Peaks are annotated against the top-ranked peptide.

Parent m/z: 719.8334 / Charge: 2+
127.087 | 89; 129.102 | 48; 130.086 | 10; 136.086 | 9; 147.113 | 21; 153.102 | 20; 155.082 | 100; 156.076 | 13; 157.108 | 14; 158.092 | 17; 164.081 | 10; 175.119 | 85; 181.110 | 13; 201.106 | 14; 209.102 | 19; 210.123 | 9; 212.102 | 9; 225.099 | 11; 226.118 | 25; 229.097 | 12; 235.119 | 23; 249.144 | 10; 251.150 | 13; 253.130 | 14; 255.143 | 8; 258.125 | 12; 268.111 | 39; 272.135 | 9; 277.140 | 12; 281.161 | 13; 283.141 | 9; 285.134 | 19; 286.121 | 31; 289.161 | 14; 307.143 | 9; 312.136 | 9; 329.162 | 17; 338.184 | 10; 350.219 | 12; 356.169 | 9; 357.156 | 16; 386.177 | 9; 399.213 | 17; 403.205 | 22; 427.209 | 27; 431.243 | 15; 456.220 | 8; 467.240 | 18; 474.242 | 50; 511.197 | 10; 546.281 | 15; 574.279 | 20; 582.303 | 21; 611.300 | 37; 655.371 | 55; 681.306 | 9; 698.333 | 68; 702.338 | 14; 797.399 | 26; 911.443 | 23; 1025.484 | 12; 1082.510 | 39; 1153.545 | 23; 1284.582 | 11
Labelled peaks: y1 175.119 | y2 289.161 | y3 403.205 | y4 474.242 | y5 611.300 | y6 698.333 | y7 797.399 | y8 911.443 | y8 2+ 456.220 | y9 1025.484 | y10 1082.510 | y11 1153.545 | y12 1284.582 | b2 155.082 | b3 286.121 | b4 357.156 | y1-H2O 157.108 | y1-NH3 158.092 | y2-NH3 272.135 | y3-NH3 386.177 | y6-NH3 681.306 | b3-H2O 268.111 | b6-NH3 511.197 | a2 127.087 | a3 258.125 | a4 329.162 | int(HA-CO) 181.110 | int(HA) 209.102 | int(SH) 225.099
Match: GPMAGNNVSHANNR
Posterior probability: 0.99
Chemical formula: C56H91N23O20S
Theoretical neutral mass: 1437.6531 Da
Precursor mass error: -0.6 ppm
Bonds covered: 12 of 13
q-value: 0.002
Source protein: Large ribosomal subunit protein bL28 (rpmB, A0A5S4ES78)
Neutral mass: 1437.652 Da

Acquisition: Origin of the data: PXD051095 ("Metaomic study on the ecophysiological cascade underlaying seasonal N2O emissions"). Long-term metaproteomics, resolved with metagenomes, was combined with ex situ kinetic tests to study the ecophysiology of a nitrous oxide (N2O)-emitting wastewater treatment plant community across seasons. The aim was to find the environmental and operational triggers of nitrification imbalance that lead to N2O emissions. Runs are activated sludge biomass samples collected over time. Bead-beating in TEAB/NaDOC/B-PER, TCA precipitation, urea, DTT/IAA, trypsin digestion, HLB SPE; nanoLC C18 150-min gradient on Q Exactive Plus, DDA top10 HCD. Sample conditions: organism: wastewater treatment plant microbial community; extract: total protein, tryptic peptides. The proteins were cleaved with trypsin. Acquired on Q Exactive Plus with HCD.